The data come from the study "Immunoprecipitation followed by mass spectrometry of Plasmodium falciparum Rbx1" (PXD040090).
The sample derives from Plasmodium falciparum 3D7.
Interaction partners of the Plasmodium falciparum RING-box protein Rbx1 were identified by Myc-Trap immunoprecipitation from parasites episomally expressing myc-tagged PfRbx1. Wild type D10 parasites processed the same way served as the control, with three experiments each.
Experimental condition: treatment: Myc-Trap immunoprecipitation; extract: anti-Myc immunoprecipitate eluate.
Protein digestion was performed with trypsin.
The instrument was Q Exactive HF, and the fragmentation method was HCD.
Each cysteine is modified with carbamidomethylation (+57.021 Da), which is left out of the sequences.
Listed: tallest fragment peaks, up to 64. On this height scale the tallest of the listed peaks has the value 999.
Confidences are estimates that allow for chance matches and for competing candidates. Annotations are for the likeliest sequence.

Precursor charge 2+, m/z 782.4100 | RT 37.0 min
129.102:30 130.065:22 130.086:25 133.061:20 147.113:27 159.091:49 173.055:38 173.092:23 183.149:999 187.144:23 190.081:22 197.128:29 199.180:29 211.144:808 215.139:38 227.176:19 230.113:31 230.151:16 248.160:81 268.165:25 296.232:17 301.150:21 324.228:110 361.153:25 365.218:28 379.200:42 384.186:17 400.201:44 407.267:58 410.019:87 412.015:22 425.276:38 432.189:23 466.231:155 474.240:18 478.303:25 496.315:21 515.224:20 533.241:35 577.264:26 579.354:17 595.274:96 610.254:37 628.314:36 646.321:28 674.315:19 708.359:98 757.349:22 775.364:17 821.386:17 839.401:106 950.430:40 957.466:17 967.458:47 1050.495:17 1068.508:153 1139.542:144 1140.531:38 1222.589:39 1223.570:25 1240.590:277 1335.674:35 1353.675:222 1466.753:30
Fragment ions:
ion	m/z
y1	147.113
y2	248.160
y3	379.200
y4	466.231
y5	595.274
y6	708.359
y7	839.401
y8	967.458
y9	1068.508
y10	1139.542
y11	1240.590
y12	1353.675
y13	1466.753
b2	211.144
b3	324.228
b4	425.276
b5	496.315
y1-H2O	129.102
y1-NH3	130.086
y2-H2O	230.151
y5-H2O	577.264
y7-H2O	821.386
y8-NH3	950.430
y9-H2O	1050.495
y11-H2O	1222.589
y11-NH3	1223.570
y12-H2O	1335.674
b4-H2O	407.267
b5-H2O	478.303
b6-H2O	579.354
a2	183.149
a3	296.232
TA internal	173.092
IT-CO internal	187.144
IT-H2O internal	197.128
II-CO internal	199.180
IT internal	215.139
II internal	227.176
TQ internal	230.113
ATQ internal	301.150
TQM internal	361.153
ATQM internal	432.189
TQML internal	474.240
Peptide: PIITATQMLESMTK [secure, 99%]
Modified residues: none; Formula: C67H118N16O22S2; Calculated monoisotopic mass: 1562.8048 Da; Precursor mass error: +0.4 ppm; Share of listed intensity explained: 87%; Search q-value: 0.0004; Observed mass: 1562.805 Da